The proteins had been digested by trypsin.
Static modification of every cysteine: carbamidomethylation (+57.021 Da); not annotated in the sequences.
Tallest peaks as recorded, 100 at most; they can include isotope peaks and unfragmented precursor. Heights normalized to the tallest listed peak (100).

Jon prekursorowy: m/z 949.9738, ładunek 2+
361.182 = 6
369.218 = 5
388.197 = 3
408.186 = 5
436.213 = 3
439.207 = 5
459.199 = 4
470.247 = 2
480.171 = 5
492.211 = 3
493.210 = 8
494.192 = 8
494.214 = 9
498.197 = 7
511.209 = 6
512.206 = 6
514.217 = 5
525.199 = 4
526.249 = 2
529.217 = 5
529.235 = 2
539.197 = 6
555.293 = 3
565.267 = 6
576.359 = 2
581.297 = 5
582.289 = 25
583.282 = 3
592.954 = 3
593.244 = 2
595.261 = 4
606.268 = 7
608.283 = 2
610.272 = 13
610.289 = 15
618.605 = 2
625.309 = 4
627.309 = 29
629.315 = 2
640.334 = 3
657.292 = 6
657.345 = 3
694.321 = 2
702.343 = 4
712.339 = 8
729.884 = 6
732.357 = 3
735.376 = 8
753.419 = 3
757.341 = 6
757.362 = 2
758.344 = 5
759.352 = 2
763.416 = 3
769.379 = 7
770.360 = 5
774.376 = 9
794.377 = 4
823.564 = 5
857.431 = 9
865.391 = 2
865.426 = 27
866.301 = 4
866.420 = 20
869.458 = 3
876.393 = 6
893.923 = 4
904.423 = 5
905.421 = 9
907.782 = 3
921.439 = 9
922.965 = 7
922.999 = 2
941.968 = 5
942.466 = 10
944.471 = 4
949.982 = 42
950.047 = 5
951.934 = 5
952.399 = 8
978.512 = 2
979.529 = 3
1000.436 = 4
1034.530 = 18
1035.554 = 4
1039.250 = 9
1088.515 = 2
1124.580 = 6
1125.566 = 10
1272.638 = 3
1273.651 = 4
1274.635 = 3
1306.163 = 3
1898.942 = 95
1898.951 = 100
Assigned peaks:
y(3) +GER 361.18
y(7) 865.43
y(8) +L 978.51
y(9) +F 1125.57
y(10) +F 1272.64
b(6) 627.31
b(7) +F 774.38
b(8) +F 921.44
b(9) +L 1034.53
b(5)-NH3 511.21
b(6)-NH3 610.29
b(7)-NH3 757.36
b(8)-NH3 904.42
precursor 1898.94
y(10) 13C 1273.65
Plausible peptides:
#1 LGENNVFFLPYLMGER: probable
Formula: C88H131N21O24S
Precursor error: -3.5 ppm
Backbone bonds with an ion: 5 of 15
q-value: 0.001
Neutral mass: 1897.933 Da